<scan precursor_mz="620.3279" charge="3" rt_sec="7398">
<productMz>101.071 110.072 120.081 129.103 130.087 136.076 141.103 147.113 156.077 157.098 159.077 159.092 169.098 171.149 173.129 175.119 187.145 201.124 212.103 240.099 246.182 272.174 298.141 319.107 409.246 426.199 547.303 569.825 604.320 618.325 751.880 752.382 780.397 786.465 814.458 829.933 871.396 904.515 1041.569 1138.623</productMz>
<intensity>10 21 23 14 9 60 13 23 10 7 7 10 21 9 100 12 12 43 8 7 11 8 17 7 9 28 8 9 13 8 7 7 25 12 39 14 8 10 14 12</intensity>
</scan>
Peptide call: SIVGGYGSPHGDLPIYVK [confident]
Formula: C86H131N21O25
Calculated monoisotopic mass: 1857.9625 Da
Precursor error: -0.3 ppm
Bonds covered: 9 of 17
Observed mass: 1857.962 Da
Peak labels: 110.07 -> imm H, 129.10 -> y1-H2O, 130.09 -> y1-NH3, 136.08 -> imm Y, 147.11 -> y1, 157.10 -> VG internal, 173.13 -> a2, 201.12 -> b2, 246.18 -> y2, 409.25 -> y3, 569.83 -> y10^2+, 604.32 -> y11-H2O^2+, 751.88 -> y14^2+, 752.38 -> y14^2+ iso1, 780.40 -> y15^2+, 829.93 -> y16^2+, 904.52 -> y8, 1041.57 -> y9, 1138.62 -> y10

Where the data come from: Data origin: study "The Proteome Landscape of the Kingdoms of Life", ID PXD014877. Experimental condition: organism: Gallus gallus; fraction: high-pH fraction 7. Proteins were proteolysed with trypsin. Data were collected with HCD fragmentation on Q Exactive.